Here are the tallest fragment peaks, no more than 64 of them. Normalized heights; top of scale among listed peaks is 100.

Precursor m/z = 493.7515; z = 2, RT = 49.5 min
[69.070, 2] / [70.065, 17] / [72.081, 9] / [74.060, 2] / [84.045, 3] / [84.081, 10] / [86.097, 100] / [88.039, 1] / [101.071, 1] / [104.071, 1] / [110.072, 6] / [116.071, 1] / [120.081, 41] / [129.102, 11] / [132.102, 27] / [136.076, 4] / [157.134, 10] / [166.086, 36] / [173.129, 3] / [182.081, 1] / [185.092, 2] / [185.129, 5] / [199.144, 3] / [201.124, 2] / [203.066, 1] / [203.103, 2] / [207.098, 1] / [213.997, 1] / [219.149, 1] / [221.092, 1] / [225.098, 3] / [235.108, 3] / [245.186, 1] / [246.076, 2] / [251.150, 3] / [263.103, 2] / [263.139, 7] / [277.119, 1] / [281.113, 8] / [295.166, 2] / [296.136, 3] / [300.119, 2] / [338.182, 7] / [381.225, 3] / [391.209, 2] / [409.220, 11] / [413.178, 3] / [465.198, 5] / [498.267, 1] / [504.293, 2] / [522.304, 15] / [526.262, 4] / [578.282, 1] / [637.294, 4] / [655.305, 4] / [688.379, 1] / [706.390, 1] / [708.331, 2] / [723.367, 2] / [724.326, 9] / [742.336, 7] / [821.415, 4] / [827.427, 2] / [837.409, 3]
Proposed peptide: LASHLPSDF
Chance of being right: 99%
Runners-up: none close
Modifications: none; Formula: C45H67N11O14; Monoisotopic mass: 985.4869 Da; Explained intensity: 67%; Backbone bonds with an ion: 5 of 8; Source protein: Hemoglobin subunit alpha (HBA, P01966); Protein's organism: Bos taurus
Labelled peaks:
[69.070, 2] = ? / [70.065, 17] = imm P / [72.081, 9] = ? / [74.060, 2] = ? / [84.045, 3] = ? / [84.081, 10] = ? / [86.097, 100] = imm L/I / [88.039, 1] = imm D / [101.071, 1] = ? / [104.071, 1] = ? / [110.072, 6] = imm H / [116.071, 1] = ? / [120.081, 41] = imm F / [129.102, 11] = ? / [132.102, 27] = ? / [136.076, 4] = ? / [157.134, 10] = a2+ / [166.086, 36] = y1+ / [173.129, 3] = ? / [182.081, 1] = ? / [185.092, 2] = internal PS / [185.129, 5] = b2+ / [199.144, 3] = ? / [201.124, 2] = ? / [203.066, 1] = internal SD / [203.103, 2] = ? / [207.098, 1] = ? / [213.997, 1] = ? / [219.149, 1] = ? / [221.092, 1] = ? / [225.098, 3] = internal SH / [235.108, 3] = ? / [245.186, 1] = ? / [246.076, 2] = ? / [251.150, 3] = internal HL / [263.103, 2] = y2-H2O+ / [263.139, 7] = ? / [277.119, 1] = ? / [281.113, 8] = y2+ / [295.166, 2] = ? / [296.136, 3] = internal ASH / [300.119, 2] = internal PSD / [338.182, 7] = internal SHL / [381.225, 3] = a4+ / [391.209, 2] = b4-H2O+ / [409.220, 11] = b4+ / [413.178, 3] = ? / [465.198, 5] = y4+ / [498.267, 1] = ? / [504.293, 2] = b5-H2O+ / [522.304, 15] = b5+ / [526.262, 4] = ? / [578.282, 1] = y5+ / [637.294, 4] = ? / [655.305, 4] = ? / [688.379, 1] = b7-H2O+ / [706.390, 1] = b7+ / [708.331, 2] = ? / [723.367, 2] = ? / [724.326, 9] = ? / [742.336, 7] = ? / [821.415, 4] = b8+ / [827.427, 2] = ? / [837.409, 3] = ?

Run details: The study's record names Homo sapiens and Human immunodeficiency virus 1. Conditions of this sample: strain: CD4.221-C*12:02; material: B lymphoblastoid cells; treatment: HIV-1 NL4-3 PolV472A infection; genotype: virus Pol V472A mutant; time: 3 days post infection; extract: HLA class I peptides (W6/32 immunoprecipitation); fraction: even fraction pool. Data were acquired on peptides that had not been treated with a protease. Measured on Q Exactive HF.